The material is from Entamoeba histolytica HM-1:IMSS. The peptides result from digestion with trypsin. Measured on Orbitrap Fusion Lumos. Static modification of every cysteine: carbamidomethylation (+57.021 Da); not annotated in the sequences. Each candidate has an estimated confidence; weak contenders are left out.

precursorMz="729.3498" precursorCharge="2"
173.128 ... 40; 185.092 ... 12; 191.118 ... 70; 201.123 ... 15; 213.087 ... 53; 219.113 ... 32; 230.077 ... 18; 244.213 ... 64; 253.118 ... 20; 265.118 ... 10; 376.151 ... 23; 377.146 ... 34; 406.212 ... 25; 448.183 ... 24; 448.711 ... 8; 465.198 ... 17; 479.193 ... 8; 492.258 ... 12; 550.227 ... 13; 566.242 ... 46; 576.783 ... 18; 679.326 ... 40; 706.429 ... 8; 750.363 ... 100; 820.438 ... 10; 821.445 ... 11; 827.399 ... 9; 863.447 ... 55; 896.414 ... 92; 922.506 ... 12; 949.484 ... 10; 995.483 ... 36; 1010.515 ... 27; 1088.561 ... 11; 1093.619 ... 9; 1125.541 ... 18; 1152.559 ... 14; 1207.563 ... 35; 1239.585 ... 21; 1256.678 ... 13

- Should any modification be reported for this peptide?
  None to report.

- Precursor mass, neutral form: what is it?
  Multiplying (m/z − 1.00728) by 2 gives a neutral mass of 1456.685 Da.

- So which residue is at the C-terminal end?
  K = lysine.

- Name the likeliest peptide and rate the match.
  {"AFNDFIALCCVK": "confident, 99%"}

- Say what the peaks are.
  y6 750.363; a2 191.118; y7 863.447; y4 566.242; y5 679.326; int(FND) 377.146; b2 219.113; y8 1010.515; y3 406.212; b4 448.183; y10 1239.585; int(ND) 230.077; y9 1125.541